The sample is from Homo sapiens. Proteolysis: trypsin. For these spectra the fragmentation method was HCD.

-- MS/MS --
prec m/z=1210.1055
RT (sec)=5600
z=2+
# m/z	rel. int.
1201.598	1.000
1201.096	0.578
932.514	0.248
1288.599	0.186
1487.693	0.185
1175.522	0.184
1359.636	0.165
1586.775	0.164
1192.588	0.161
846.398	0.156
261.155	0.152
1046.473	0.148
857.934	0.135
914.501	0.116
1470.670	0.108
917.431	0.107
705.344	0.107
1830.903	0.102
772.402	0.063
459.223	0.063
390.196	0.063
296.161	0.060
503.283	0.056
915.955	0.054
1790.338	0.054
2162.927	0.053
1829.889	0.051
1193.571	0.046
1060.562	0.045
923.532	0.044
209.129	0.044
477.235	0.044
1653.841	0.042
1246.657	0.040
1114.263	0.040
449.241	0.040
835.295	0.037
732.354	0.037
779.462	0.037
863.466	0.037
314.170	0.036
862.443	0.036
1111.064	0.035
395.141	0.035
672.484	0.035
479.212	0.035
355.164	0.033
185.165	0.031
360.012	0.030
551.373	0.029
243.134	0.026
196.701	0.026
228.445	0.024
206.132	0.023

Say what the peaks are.
209.129: b2-H2O
243.134: LE internal
261.155: y2
296.161: b3-H2O
314.170: b3
390.196: y3
449.241: a4
459.223: b4-H2O
477.235: b4
479.212: SYLD internal
503.283: y4
705.344: b6
732.354: y6
846.398: y7
857.934: y15(2+)
914.501: b8-H2O
917.431: y8
932.514: b8
1046.473: y9
1060.562: b9
1175.522: y10
1201.096: prec-H2O(2+)
1201.598: prec-NH3(2+)
1288.599: y11
1359.636: y12
1470.670: y13-NH3
1487.693: y13
1586.775: y14
1829.889: y16
1830.903: y16 iso1

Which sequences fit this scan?
[+42.0106]-LASYLDKVQALEEANNDLENK (99%)

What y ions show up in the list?
y2, y3, y4, y6, y7, y8, y9, y10, y11, y12, y13, y14, y15 and y16.

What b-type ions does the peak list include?
b3, b4, b6, b8 and b9.

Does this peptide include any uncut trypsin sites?
Missed cleavage count: 1; located after K7.

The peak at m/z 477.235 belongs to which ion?
Assignment for m/z 477.235: b4, i.e. the first 4 residues (LASY), charge 1+.